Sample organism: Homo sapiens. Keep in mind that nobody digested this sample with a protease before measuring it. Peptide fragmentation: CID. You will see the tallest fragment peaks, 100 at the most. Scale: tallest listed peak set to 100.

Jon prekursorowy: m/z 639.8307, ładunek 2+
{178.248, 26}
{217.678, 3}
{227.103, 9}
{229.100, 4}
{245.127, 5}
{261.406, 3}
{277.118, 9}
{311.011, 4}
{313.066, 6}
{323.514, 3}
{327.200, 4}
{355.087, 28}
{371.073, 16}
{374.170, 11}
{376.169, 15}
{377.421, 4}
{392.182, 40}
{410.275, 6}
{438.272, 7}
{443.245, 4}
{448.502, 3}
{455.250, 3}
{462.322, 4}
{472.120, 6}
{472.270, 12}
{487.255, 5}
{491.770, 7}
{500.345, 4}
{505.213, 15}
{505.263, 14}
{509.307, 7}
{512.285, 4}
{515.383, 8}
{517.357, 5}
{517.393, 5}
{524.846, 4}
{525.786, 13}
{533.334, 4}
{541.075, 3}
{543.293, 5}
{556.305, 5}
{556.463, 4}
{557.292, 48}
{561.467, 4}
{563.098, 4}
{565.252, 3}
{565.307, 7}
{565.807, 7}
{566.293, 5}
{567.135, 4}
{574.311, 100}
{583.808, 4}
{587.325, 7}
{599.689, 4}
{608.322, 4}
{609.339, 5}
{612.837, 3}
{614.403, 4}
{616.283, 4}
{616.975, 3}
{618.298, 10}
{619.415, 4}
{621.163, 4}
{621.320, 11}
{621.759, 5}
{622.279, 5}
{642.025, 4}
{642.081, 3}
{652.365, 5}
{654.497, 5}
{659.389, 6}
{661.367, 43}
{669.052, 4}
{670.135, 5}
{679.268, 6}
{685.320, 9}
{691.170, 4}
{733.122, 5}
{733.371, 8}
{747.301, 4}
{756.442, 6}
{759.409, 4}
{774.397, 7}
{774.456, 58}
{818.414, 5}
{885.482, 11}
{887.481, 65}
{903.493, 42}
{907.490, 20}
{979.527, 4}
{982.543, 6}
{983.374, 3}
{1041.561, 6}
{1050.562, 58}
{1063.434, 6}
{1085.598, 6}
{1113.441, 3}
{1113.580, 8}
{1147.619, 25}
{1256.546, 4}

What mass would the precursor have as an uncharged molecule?
In daltons, 1277.647, from (m/z − 1.00728) × 2.

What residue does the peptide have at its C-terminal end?
F, that is, phenylalanine.

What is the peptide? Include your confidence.
MPFEIRLPEF
Est. probability: 0.99
Close rivals: n/a

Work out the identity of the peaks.
392.182,y(3)
505.263,y(4)
661.367,y(5)
774.456,y(6)
903.493,y(7)
1050.562,y(8)
525.786,y(8)(2+)
1147.619,y(9)
574.311,y(9)(2+)
229.100,b(2)
376.169,b(3)
505.213,b(4)
618.298,b(5)
774.397,b(6)
887.481,b(7)
1113.580,b(9)
557.292,b(9)(2+)
277.118,y(2)-H2O
374.170,y(3)-H2O
487.255,y(4)-H2O
756.442,y(6)-H2O
885.482,y(7)-H2O
443.245,y(7)-H2O(2+)
565.307,y(9)-H2O(2+)
227.103,int. PE
245.127,int. PF
565.807,y(9)-H2O(2+) iso1

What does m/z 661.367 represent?
That peak, m/z 661.367, is y(5): the last 5 residues (RLPEF), charge 1+.

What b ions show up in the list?
b2, b3, b4, b5, b6, b7 and b9.